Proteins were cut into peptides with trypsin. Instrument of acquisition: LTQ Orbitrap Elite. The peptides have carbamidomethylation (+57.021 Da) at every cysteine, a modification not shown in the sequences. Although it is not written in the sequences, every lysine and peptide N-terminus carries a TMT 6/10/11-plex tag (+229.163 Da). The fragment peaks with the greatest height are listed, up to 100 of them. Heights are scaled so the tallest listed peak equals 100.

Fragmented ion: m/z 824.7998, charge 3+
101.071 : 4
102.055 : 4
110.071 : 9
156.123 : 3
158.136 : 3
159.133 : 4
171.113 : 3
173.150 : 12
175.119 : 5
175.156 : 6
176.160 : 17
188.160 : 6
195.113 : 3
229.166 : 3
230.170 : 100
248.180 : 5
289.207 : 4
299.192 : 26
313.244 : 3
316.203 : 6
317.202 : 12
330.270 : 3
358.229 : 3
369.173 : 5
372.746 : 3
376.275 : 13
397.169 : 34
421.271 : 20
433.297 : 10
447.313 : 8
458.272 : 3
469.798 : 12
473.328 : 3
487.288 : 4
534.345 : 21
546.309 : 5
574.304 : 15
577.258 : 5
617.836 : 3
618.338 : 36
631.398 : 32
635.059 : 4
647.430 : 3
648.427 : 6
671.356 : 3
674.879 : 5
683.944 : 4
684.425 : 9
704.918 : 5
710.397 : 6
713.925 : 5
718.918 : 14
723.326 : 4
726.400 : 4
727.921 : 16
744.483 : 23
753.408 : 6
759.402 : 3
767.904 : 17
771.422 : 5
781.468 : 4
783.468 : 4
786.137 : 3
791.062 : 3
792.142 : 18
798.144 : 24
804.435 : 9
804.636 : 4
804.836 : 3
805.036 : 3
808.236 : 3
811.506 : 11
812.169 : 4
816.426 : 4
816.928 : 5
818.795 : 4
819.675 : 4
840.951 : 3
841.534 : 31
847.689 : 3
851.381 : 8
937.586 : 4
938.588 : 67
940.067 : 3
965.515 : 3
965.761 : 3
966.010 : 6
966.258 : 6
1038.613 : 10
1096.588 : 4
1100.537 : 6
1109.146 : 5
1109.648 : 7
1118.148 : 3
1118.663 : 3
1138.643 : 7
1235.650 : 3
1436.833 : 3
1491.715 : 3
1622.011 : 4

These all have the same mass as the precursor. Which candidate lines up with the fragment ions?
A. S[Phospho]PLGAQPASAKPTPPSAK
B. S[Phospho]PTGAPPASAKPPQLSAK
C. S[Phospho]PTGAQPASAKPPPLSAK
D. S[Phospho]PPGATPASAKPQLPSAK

C, i.e. S[Phospho]PTGAQPASAKPPPLSAK. Matching b and y ions: 7 for A, 7 for B, 20 for C and 9 for D.

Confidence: 98%
Fragment matches:
tag ion: 230.170
y7: 938.588
b1: 397.169
y6: 841.534
y5: 744.483
y3: 534.345
y6++: 421.271
p-H3PO4+++: 792.142
b11++: 767.904
b11-H3PO4++: 718.918
y1: 376.275
y7++: 469.798
y12++: 811.506
y17++: 1038.613
int(PASAK): 684.425
y2: 447.313
b6: 851.381
y8++: 648.427
b6-H3PO4: 753.408
b3-H2O: 577.258
a1: 369.173
b12++ M+1: 816.928
imm(Q): 101.071
y9++: 683.944
b12++: 816.426
b5: 723.326
p-H2O+++: 818.795
y12: 1622.011
b11-H3PO4: 1436.833
y4: 647.430
y5++: 372.746